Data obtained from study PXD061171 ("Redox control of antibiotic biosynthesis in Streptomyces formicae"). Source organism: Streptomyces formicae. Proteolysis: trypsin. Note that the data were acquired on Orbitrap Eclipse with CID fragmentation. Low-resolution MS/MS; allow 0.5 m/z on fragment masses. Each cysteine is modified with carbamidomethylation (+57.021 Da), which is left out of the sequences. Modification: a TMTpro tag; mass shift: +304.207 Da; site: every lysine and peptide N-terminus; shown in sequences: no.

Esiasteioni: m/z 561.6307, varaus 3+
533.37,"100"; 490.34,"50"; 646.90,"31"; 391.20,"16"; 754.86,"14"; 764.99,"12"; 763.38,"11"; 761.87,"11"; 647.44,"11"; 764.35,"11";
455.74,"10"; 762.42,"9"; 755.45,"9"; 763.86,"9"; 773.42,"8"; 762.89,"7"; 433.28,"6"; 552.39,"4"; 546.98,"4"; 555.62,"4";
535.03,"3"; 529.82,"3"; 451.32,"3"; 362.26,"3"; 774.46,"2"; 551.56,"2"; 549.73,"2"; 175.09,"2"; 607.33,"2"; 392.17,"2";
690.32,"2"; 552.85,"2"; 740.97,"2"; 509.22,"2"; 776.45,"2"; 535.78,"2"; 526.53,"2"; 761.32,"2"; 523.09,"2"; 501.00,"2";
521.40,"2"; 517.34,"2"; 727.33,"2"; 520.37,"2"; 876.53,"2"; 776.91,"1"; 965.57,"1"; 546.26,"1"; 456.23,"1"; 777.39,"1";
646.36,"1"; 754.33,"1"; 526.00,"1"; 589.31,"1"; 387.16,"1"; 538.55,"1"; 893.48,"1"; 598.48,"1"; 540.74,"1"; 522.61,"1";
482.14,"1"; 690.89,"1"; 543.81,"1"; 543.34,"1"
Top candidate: SGASFRPLGDSER (0.99)
PTMs: only the fixed ones | Calculated mass: 1681.8708 Da | Explained intensity: 15% | Cleavages seen: 5 of 12 | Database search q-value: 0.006 | Protein's organism: Streptomyces formicae | Order not fixed by the main ion series: S1-S4, F5-R6, P7-D10
Peaks accounted for: y1 = 175.09, y3 = 391.20, y7 = 773.42, b4 = 607.33, b6^2+ = 455.74, b11^2+ = 690.32, b12^2+ = 754.86, y9-H2O^2+ = 529.82, y7 isotope = 774.46